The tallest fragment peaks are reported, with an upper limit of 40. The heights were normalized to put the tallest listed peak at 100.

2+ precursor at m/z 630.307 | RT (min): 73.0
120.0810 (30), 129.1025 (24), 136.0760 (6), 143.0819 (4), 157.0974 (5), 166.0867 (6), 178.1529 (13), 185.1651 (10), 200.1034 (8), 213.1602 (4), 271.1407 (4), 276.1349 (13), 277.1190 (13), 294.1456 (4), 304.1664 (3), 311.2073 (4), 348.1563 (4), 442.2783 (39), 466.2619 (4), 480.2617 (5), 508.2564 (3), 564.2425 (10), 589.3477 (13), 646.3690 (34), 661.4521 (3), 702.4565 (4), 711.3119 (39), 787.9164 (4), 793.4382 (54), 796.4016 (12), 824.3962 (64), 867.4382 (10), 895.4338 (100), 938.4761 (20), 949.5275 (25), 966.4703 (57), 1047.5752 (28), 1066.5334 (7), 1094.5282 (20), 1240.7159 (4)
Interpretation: REYDFIAAQF
P(correct): 99%
Modifications: none
Matched intensity: 60%
Backbone bonds with an ion: 6 of 9
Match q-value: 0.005
Taxon: Homo sapiens
Assignments: 166.0867 = y1, 294.1456 = y2, 564.2425 = b4, 711.3119 = b5, 824.3962 = b6, 895.4338 = b7, 966.4703 = b8, 1094.5282 = b9, 276.1349 = y2-H2O, 277.1190 = y2-NH3, 348.1563 = y3-NH3, 796.4016 = a6, 867.4382 = a7, 938.4761 = a8, 1066.5334 = a9, 143.0819 = internal-AA, 200.1034 = internal-AQ, 271.1407 = internal-AAQ, 120.0810 = imm. F, 136.0760 = imm. Y

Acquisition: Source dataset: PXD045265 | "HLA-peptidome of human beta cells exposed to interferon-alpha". The sample under study is from Homo sapiens. Sample conditions: strain: ECN90 beta-cell line; material: pancreatic beta cells; treatment: interferon-alpha; fraction: even HPLC fractions pool. The samples were not digested with a protease. The data come from Q Exactive HF.